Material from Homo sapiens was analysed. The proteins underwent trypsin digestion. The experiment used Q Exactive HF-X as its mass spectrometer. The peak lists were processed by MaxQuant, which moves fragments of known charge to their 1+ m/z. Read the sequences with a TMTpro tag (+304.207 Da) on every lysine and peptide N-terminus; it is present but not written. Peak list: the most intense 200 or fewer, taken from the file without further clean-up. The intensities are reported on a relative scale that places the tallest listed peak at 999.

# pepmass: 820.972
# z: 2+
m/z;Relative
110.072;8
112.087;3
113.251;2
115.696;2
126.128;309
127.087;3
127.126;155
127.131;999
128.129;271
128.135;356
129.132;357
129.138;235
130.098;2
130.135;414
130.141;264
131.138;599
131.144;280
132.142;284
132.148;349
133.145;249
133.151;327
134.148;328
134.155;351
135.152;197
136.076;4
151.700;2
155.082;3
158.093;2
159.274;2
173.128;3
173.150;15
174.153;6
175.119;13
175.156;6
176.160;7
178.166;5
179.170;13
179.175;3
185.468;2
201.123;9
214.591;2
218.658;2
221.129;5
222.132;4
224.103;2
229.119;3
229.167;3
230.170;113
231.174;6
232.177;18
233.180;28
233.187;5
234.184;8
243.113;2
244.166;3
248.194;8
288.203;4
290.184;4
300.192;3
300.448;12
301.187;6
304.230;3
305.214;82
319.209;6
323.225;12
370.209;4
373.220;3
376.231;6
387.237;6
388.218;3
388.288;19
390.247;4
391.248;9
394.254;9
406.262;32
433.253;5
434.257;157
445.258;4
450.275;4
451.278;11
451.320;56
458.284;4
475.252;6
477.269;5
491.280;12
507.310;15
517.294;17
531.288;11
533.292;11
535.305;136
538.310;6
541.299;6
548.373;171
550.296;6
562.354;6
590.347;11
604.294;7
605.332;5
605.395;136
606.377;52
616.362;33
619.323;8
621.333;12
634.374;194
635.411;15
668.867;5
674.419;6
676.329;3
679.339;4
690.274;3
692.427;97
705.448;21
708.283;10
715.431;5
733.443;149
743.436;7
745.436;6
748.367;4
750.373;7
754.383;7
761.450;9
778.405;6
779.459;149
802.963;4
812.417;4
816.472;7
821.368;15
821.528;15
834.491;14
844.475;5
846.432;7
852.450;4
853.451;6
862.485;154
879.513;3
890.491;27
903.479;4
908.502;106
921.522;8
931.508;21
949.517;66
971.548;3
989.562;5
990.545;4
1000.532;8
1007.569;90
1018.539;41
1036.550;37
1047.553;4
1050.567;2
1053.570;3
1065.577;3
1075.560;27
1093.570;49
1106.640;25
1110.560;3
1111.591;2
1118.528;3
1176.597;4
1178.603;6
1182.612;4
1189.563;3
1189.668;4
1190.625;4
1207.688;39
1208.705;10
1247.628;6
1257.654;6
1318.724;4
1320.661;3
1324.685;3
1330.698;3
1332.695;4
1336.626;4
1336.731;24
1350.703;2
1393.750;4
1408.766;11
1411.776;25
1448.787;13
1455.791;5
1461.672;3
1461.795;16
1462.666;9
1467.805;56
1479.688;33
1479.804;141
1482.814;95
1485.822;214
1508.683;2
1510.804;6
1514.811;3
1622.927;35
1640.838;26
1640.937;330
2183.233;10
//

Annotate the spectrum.
reporter 126.128, GP-CO internal 127.087, reporter 127.126, reporter 127.131, reporter 128.129, reporter 128.135, reporter 129.132, reporter 129.138, reporter 130.135, reporter 130.141, reporter 131.138, reporter 131.144, reporter 132.142, reporter 132.148, reporter 133.145, reporter 133.151, reporter 134.148, reporter 134.155, reporter 135.152, GP internal 155.082, TV-CO internal 173.128, TV internal 201.123, VE internal 229.119, TVV internal 300.192, tag ion 305.214, a1 406.262, b1 434.257, y1 451.320, a2 507.310, b2-H2O 517.294, b2 535.305, y2 548.373, y3 605.395, a3 606.377, b3-H2O 616.362, b3 634.374, y4-H2O 674.419, y4 692.427, a4 705.448, b4-H2O 715.431, b4 733.443, y5-H2O 761.450, y5 779.459, a5 834.491, b5-H2O 844.475, b5 862.485, y6-H2O 890.491, y6 908.502, a6 921.522, b6-H2O 931.508, b6 949.517, y7-H2O 989.562, y7-NH3 990.545, y7 1007.569, b7-H2O 1018.539, b7 1036.550, a8 1065.577, b8-H2O 1075.560, b8 1093.570, y8 1106.640, y9-H2O 1189.668, b9 1190.625, y9 1207.688, parent 1640.937

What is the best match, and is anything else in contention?
ETVVESSGPK, probability 0.99